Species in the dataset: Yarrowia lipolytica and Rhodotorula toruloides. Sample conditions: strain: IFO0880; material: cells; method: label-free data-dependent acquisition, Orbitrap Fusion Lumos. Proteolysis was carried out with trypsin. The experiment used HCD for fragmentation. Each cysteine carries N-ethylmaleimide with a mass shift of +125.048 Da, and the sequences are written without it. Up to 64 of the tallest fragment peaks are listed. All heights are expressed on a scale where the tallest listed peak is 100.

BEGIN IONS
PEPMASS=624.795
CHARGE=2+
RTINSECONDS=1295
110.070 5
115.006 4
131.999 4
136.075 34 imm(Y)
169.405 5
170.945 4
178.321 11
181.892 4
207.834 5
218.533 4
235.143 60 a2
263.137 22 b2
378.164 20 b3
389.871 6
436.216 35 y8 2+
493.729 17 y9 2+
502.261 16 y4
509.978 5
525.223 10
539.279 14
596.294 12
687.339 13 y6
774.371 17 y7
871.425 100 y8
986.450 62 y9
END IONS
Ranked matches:
  YVDPSGQPTER, 99%
Elemental formula: C53H81N15O20
Calculated monoisotopic mass: 1247.5782 Da